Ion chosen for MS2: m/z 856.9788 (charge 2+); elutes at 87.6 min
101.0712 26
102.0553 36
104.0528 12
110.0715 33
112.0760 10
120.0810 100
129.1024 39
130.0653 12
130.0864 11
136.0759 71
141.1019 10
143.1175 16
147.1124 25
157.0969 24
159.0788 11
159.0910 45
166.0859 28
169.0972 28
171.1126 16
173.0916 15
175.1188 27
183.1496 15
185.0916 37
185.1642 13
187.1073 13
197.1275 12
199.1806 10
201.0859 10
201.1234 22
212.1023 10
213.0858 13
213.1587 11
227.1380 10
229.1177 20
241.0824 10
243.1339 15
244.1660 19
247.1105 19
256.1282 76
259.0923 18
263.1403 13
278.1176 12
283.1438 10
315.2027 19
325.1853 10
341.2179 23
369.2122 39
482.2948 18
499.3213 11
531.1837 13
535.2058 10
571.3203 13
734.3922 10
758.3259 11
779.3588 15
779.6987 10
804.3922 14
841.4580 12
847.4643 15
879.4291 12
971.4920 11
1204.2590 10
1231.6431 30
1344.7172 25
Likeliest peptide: SPAILFIDEIDAIAPK
Confidence in the match: toss-up, 50%
Close rivals: SPAIIFIDEIDAIAPK - toss-up, 50%
The I/L forms fit the peaks equally well.
Neutral mass: 1711.943 Da
What each peak is (top candidate):
101.0712 26 unassigned
102.0553 36 imm E
104.0528 12 unassigned
110.0715 33 unassigned
112.0760 10 unassigned
120.0810 100 imm F
129.1024 39 y1-H2O
130.0653 12 unassigned
130.0864 11 y1-NH3
136.0759 71 unassigned
141.1019 10 unassigned
143.1175 16 unassigned
147.1124 25 y1
157.0969 24 a2
159.0788 11 unassigned
159.0910 45 unassigned
166.0859 28 unassigned
169.0972 28 unassigned
171.1126 16 unassigned
173.0916 15 unassigned
175.1188 27 unassigned
183.1496 15 unassigned
185.0916 37 b2
185.1642 13 unassigned
187.1073 13 unassigned
197.1275 12 unassigned
199.1806 10 unassigned
201.0859 10 unassigned
201.1234 22 unassigned
212.1023 10 unassigned
213.0858 13 unassigned
213.1587 11 unassigned
227.1380 10 y2-NH3
229.1177 20 unassigned
241.0824 10 unassigned
243.1339 15 unassigned
244.1660 19 y2
247.1105 19 unassigned
256.1282 76 b3
259.0923 18 unassigned
263.1403 13 unassigned
278.1176 12 unassigned
283.1438 10 unassigned
315.2027 19 y3
325.1853 10 unassigned
341.2179 23 a4
369.2122 39 b4
482.2948 18 b5
499.3213 11 y5
531.1837 13 unassigned
535.2058 10 unassigned
571.3203 13 unassigned
734.3922 10 unassigned
758.3259 11 unassigned
779.3588 15 unassigned
779.6987 10 unassigned
804.3922 14 unassigned
841.4580 12 unassigned
847.4643 15 unassigned
879.4291 12 unassigned
971.4920 11 y9
1204.2590 10 unassigned
1231.6431 30 y11
1344.7172 25 unassigned

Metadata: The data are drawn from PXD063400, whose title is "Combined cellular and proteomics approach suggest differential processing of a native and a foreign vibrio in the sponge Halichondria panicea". Experimental condition: organism: Halichondria panicea; material: dissociated sponge cells. Protease for the digest: trypsin. The fragmentation method was HCD, and the measurements were made on Q Exactive Plus.